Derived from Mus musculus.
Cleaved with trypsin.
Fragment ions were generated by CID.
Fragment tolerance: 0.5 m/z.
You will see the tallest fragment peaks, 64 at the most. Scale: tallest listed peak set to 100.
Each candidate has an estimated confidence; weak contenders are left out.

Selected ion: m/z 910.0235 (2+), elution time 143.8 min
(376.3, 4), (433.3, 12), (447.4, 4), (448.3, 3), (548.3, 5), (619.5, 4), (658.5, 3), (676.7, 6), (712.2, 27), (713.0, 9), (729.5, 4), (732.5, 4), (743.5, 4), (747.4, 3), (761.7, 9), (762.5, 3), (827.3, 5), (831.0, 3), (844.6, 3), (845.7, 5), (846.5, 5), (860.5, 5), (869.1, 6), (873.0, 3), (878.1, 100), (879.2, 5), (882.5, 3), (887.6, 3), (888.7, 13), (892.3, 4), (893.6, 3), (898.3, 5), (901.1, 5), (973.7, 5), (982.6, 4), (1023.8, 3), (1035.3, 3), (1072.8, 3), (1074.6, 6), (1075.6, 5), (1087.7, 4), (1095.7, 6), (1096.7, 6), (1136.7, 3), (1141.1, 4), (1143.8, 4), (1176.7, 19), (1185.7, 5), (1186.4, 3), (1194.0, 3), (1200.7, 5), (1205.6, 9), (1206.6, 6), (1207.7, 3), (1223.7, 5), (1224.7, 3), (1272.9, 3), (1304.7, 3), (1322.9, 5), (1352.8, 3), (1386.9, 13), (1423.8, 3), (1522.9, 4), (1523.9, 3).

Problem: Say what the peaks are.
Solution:
376.3	y1 +K[TMT6plex]
433.3	y2 +G
548.3	y3 +D
619.5	y4 +A
732.5	y5 +I
845.7	y6 +L
973.7	y7 +Q
1072.8	y8 +V
1143.8	y9 +A
1272.9	y10 +E
448.3	b2 +[TMT6plex]-AM[Oxidation]
747.4	b5 +VEA
846.5	b6 +V
1087.7	b8 +QL
1200.7	b9 +I
1386.9	b11 +AD
658.5	b4-H2O
729.5	b5-H2O
901.1	precursor-H2O 2+

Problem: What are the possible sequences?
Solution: [TMT6plex]-AM[Oxidation]VEAVQLIADGK[TMT6plex]
Match probability: 99%
Not ruled out: -

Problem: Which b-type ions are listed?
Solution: b2, b5, b6, b8, b9 and b11.

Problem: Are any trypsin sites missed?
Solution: Missed sites: 0.

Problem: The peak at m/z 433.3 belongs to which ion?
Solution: Ion y2 is the peak at m/z 433.3: the last 2 residues (GK), charge 1+.